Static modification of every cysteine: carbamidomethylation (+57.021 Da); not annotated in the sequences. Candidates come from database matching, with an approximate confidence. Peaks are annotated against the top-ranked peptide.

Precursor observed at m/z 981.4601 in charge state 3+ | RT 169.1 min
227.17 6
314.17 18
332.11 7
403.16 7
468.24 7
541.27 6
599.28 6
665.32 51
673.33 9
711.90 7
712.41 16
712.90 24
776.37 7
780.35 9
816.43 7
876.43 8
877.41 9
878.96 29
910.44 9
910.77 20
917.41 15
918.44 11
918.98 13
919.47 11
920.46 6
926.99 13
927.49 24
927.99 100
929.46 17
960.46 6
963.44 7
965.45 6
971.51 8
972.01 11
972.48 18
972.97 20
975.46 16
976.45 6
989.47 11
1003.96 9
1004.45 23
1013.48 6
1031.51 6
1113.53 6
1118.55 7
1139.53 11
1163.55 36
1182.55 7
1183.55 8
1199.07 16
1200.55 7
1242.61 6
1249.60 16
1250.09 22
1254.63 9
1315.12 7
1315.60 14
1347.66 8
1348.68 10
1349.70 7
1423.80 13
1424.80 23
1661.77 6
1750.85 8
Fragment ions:
| m/z | ion |
|---|---|
| 665.32 | y(6) |
| 780.35 | y(7) +D |
| 917.41 | y(8) +H |
| 1004.45 | y(9) +S |
| 989.47 | y(17)++ |
| 1163.55 | y(20)++ +PNH |
| 1199.07 | y(21)++ +A |
| 1249.60 | y(22)++ +T |
| 1315.12 | y(23)++ +M |
| 314.17 | b(3) +EAL |
| 965.45 | b(9) |
| 1347.66 | b(12) +PWV |
| 1013.48 | b(18)++ |
| 1139.53 | b(20)++ +HD |
| 1200.55 | y(11)-H2O |
| 599.28 | b(6)-H2O |
| 975.46 | parent-H2O+++ |
| 1348.68 | b(12) isotope |
Interpretation: EALMTAPNHPWVFETTLSHDPGSNYK
P(correct): 90%
Modifications: none
Theoretical neutral mass: 2941.3705 Da
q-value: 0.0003
Neutral mass: 2941.358 Da

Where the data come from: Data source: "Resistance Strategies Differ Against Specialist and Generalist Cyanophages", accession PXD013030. Experimental condition: organism: Synechococcus; treatment: cyanophage infection. Proteins were digested with trypsin. Which instrument and fragmentation? Q Exactive and HCD.